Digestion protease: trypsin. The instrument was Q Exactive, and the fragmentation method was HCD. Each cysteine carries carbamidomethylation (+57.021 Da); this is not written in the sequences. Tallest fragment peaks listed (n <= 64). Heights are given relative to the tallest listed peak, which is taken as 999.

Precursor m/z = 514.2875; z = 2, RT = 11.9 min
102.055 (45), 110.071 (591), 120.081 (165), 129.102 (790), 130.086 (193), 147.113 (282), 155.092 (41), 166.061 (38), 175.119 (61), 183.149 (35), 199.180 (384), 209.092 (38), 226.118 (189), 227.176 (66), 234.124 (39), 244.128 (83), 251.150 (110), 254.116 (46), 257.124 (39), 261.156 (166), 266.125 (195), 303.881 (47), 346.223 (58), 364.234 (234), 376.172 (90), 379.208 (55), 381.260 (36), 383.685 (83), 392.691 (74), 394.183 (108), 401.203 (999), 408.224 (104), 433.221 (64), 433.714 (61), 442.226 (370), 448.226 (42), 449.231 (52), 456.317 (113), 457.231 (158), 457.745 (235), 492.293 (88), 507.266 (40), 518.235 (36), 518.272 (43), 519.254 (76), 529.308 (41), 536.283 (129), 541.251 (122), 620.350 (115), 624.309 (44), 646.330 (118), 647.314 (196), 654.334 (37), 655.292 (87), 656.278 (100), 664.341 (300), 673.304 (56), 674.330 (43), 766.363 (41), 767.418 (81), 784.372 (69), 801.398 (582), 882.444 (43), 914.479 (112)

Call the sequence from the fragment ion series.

Since the precursor at m/z 514.2875 has charge 2+, its neutral mass is 1026.560 Da.

y ions in order from the C-terminus, measured from water plus a proton (19.018):
y1 147.113: +128.095 = K
y2 261.156: +114.043 = N
y3 408.224: +147.068 = F
y4 536.283: +128.059 = Q
y5 664.341: +128.058 = Q
y6 801.398: +137.057 = H
y7 914.479: +113.081 = L/I
The whole peptide (MH+) lies 113.09 above the last y ion, matching L/I

b series, reading in from the N-terminus, initial value a proton (1.007):
b2 227.176: +226.169 = a gap consistent with L/I + L/I
b3 364.234: +137.058 = H
b4 492.293: +128.059 = Q
b5 620.350: +128.057 = Q
b6 767.418: +147.068 = F
Subtracting water and the last b ion from MH+: 242.14 = a gap that may be E + L/I, or K + N (this step gives no order)

ILHQQFNK is the matched peptide, and its calculated mass is 1026.561 Da. Caveat: nothing in these steps tells L from I.

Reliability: 99%
Fragment ions: 147.113 y(1), 261.156 y(2), 408.224 y(3), 536.283 y(4), 664.341 y(5), 801.398 y(6), 401.203 y(6)²⁺, 914.479 y(7), 457.745 y(7)²⁺, 227.176 b(2), 364.234 b(3), 492.293 b(4), 620.350 b(5), 767.418 b(6), 129.102 y(1)-H2O, 130.086 y(1)-NH3, 244.128 y(2)-NH3, 518.272 y(4)-H2O, 519.254 y(4)-NH3, 647.314 y(5)-NH3, 784.372 y(6)-NH3, 392.691 y(6)-NH3²⁺, 449.231 y(7)-NH3²⁺, 346.223 b(3)-H2O, 199.180 a(2), 251.150 internal LH, 257.124 internal QQ, 266.125 internal HQ, 379.208 internal LHQ, 394.183 internal HQQ, 507.266 internal LHQQ, 518.235 internal QQFN, 541.251 internal HQQF, 110.071 Imm-H, 120.081 Imm-F